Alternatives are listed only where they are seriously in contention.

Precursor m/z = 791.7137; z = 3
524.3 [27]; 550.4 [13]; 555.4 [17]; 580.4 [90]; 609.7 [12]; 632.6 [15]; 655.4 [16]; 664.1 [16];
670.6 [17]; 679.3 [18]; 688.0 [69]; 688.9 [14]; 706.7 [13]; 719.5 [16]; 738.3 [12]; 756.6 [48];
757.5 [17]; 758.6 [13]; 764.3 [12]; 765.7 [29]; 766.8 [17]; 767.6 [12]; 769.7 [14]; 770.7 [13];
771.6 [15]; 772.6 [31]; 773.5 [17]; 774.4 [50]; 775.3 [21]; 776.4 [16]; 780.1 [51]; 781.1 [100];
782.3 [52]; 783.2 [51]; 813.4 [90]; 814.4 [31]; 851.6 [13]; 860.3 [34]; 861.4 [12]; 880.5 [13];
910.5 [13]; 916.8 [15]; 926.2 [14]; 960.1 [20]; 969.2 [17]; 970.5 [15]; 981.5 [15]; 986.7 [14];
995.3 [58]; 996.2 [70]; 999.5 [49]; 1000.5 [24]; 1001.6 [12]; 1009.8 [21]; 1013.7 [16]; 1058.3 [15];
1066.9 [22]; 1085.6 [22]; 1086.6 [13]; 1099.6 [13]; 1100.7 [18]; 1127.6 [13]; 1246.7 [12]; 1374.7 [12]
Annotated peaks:
y4	524.3
y5 +M	655.4
y6 +T	756.6
y7 +G	813.4
y8 +W	999.5
y9 +Q	1127.6
y17++	1066.9
b9	1099.6
b9++	550.4
b10 +F	1246.7
b11 +Q	1374.7
b11++	688.0
b12++ +W	781.1
b14++ +GT	860.3
b16++ +MS	969.2
y6-H2O	738.3
y8-H2O	981.5
b16-H2O++	960.1
y6 isotope	757.5
y7 isotope	814.4
y8 isotope	1000.5
Candidates, best first:
#1 LQELRENESFQWGTMSVYR (high, 99%)
Modifications: none
Elemental formula: C104H157N29O33S
Calculated monoisotopic mass: 2372.1219 Da
Precursor error: -1.1 ppm
Explained intensity: 40%
Measured neutral mass: 2372.119 Da

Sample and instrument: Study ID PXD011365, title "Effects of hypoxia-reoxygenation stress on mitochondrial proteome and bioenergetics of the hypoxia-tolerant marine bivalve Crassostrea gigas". The origin of the sample is Magallana gigas. Recorded for this sample: material: gill mitochondria; extract: phosphoprotein-enriched mitochondrial proteins. The digesting enzyme was trypsin. MS2 resolution: low (0.5 m/z tolerance).